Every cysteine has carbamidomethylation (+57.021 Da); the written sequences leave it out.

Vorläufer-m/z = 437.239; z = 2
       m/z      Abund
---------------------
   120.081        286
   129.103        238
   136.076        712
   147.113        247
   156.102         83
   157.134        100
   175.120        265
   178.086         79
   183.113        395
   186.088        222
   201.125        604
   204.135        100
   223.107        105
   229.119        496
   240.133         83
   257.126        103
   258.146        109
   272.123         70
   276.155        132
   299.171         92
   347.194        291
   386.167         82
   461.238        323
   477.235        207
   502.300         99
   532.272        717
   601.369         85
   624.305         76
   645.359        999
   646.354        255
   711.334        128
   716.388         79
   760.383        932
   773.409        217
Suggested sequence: LDLANAEK
Chance of being right: 0.99
Elemental formula: C37H64N10O14; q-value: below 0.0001; Source protein: Gamma-glutamyl phosphate reductase (proA, Q57B47); Position in protein: 55-62; Taxon: Brucella abortus; Measured neutral mass: 872.463 Da; Order not fixed by the main ion series: none
Identified fragments:
147.113,y1
276.155,y2
347.194,y3
461.238,y4
532.272,y5
645.359,y6
760.383,y7
229.119,b2
129.103,y1-18
258.146,y2-18
201.125,a2
186.088,AN internal
257.126,ANA internal
299.171,LAN internal
386.167,ANAE internal

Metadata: Taxon: Brucella abortus. Sample conditions: strain: 104-M; material: cells. The proteins were cleaved with trypsin. Acquisition instrument: Q Exactive.